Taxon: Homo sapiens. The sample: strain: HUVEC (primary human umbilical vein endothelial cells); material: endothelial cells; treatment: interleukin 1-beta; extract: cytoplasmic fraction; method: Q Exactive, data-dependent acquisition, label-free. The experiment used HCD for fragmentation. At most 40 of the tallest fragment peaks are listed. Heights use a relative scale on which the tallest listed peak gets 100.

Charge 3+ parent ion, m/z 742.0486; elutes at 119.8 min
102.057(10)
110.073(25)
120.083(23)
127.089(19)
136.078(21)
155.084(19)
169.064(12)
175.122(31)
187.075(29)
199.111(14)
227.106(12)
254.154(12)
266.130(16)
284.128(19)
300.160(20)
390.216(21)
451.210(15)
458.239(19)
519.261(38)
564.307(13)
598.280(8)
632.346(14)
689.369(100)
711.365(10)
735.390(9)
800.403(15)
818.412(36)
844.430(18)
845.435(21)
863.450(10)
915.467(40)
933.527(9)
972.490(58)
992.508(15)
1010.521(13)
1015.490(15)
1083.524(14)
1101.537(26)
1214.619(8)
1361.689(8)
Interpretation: KGILGQHQFLEGPEGIENTR via the M+1 peak - possible, 45% / KGILGQHQ(deam)FLEGPEGIENTR - unlikely, 20% / KGILGQ(deam)HQFLEGPEGIENTR - unlikely, 20%
Measured neutral mass: 2223.124 Da (M+1 peak)
Labelled peaks (first sequence): Imm-E = 102.057 | Imm-H = 110.073 | Imm-F = 120.083 | internal-GP-CO = 127.089 | internal-GP = 155.084 | internal-EG-H2O = 169.064 | y1+ = 175.122 | internal-EG = 187.075 | internal-PE-CO = 199.111 | internal-PE = 227.106 | internal-QH = 266.130 | internal-EGP = 284.128 | internal-LEG = 300.160 | y3+ = 390.216 | internal-GQHQ = 451.210 | y8++ = 458.239 | y4+ = 519.261 | y5+ = 632.346 | y6+ = 689.369 | y7-H2O+ = 800.403 | y7+ = 818.412 | y8+ = 915.467 | y9+ = 972.490 | y10-H2O+ = 1083.524 | y10+ = 1101.537 | y11+ = 1214.619 | y12+ = 1361.689